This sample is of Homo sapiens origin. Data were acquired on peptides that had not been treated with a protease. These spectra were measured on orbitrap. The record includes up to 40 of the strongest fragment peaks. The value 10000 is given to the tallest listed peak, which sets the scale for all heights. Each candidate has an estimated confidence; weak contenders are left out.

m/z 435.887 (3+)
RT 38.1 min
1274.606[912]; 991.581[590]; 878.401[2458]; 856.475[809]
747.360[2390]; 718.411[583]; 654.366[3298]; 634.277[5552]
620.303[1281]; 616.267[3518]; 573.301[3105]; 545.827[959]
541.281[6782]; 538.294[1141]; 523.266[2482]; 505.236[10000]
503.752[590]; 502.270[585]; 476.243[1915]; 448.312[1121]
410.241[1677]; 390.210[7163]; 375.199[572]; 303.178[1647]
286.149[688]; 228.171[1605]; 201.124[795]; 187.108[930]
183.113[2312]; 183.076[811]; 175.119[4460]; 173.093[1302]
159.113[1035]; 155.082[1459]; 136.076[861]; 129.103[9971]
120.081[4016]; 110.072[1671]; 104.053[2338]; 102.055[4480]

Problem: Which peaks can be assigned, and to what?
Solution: 505.236 y4, 390.210 y3, 541.281 b5-H2O, 634.277 y5, 102.055 a1, 175.119 y1, 616.267 y5-H2O, 654.366 b6-H2O, 878.401 y7, 747.360 y6, 104.053 immonium M, 410.241 b4-H2O, 303.178 y2, 228.171 int VK, 173.093 a2, 183.076 b2-H2O, 286.149 y2-NH3, 503.752 y8²⁺, 502.270 int KMLE

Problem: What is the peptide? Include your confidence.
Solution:
1. EAVKMLEDSQR | near certain, 99%